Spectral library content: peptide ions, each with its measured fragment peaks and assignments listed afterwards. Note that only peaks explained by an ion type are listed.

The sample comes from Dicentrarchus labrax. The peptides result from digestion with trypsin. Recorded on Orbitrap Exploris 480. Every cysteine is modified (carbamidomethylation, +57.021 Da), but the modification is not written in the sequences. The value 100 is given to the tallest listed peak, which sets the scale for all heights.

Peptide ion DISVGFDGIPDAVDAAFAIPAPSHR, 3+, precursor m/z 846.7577
120.081 | 62 <imm. F>
175.120 | 23 <y_1+>
201.124 | 54 <a_2+>
229.119 | 21 <b_2+>
244.130 | 7 <int. SVG>
258.109 | 9 <int. DAA>
284.125 | 9 <int. PDA>
286.141 | 6 <int. DGI>
298.140 | 32 <b_3-H2O+>
316.151 | 16 <b_3+>
320.124 | 6 <int. GFD>
332.681 | 6 <y_6++>
377.144 | 6 <int. GFDG>
397.210 | 9 <b_4-H2O+>
496.264 | 12 <y_4+>
498.219 | 14 <int. PDAVD>
664.353 | 100 <y_6+>
777.440 | 17 <y_7+>
817.919 | 13 <y_16++>
818.416 | 16 <y_16++ 13C>
995.542 | 22 <y_9+>
1066.576 | 13 <y_10+>
1103.567 | 8 <y_22-NH3++>
1137.623 | 11 <y_11+>
1173.582 | 6 <b_24-H2O++>
1252.653 | 15 <y_12+>
1351.706 | 7 <y_13+>
1634.837 | 24 <y_16+>
P(correct): 98%

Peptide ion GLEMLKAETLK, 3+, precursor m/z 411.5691
129.102 | 13 <y_1-H2O+>
130.086 | 7 <y_1-NH3+>
143.118 | 12 <a_2+>
147.113 | 15 <y_1+>
171.113 | 2 <b_2+>
242.186 | 3 <y_2-H2O+>
260.197 | 18 <y_2+>
401.758 | 1 <y_7++>
467.281 | 2 <y_8++>
522.792 | 4 <y_9-H2O++>
531.793 | 1 <y_9++>
543.324 | 100 <y_5-H2O+>
561.322 | 1 <y_5+>
689.419 | 1 <y_6+>
802.496 | 1 <y_7+>
P(correct): 99%

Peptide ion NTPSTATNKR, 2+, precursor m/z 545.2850
157.096 | 8 <int. PS-CO>
158.092 | 3 <y_1-NH3+>
175.119 | 57 <y_1+>
185.092 | 10 <int. PS>
188.103 | 60 <a_2+>
198.088 | 4 <b_2-H2O+>
216.098 | 30 <b_2+>
269.127 | 3 <int. ATN-H2O>
287.136 | 4 <int. ATN>
303.216 | 4 <y_2+>
336.693 | 6 <y_6-H2O++>
345.700 | 3 <y_6++>
389.216 | 5 <y_7++>
417.257 | 4 <y_3+>
428.738 | 5 <y_8-H2O++>
429.237 | 6 <y_8-H2O++ 13C>
437.742 | 79 <y_8++>
488.265 | 4 <y_9++>
488.767 | 5 <y_9++ 13C>
536.283 | 10 <prec-H2O++>
589.343 | 14 <y_5+>
690.391 | 23 <y_6+>
777.423 | 33 <y_7+>
856.470 | 3 <y_8-H2O+>
874.476 | 100 <y_8+>
P(correct): 99%